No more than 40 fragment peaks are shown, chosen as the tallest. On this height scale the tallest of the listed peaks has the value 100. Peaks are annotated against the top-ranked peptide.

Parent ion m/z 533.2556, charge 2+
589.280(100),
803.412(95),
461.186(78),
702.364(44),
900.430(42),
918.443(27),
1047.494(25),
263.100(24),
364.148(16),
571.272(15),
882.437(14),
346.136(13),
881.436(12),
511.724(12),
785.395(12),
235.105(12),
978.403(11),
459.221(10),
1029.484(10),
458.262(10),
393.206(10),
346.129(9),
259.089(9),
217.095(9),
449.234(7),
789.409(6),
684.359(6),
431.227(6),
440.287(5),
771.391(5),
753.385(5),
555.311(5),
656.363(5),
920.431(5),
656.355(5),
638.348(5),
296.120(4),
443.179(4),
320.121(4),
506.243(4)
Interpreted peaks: a_2 235.105, y_2-H2O 259.089, b_2 263.100, b_3-H2O 346.136, b_3 364.148, y_7-H2O++ 393.206, internal TIKP 440.287, y_4-H2O 443.179, b_4-H2O 459.221, y_4 461.186, y_5-H2O 571.272, y_5 589.280, y_6 702.364, y_7-H2O 785.395, b_7 789.409, y_7 803.412
Assignment: FDTIKPSEE [99%]
Modified residues: none | Elemental formula: C47H72N10O18 | Precursor mass error: -5.6 ppm | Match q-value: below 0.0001 | From protein: TonB-dependent receptor (CCNA_02048, A0A0H3C9P0) | Precursor neutral mass: 1064.497 Da | Order not shown by the fragments: F1-D2, P6-S7

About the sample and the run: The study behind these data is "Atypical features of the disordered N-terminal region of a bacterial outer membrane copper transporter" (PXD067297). The material is from Caulobacter vibrioides NA1000. Experimental condition: strain: NA1000; medium: PYE. Enzymatic digestion was performed using trypsin. The spectra were recorded on timsTOF Pro.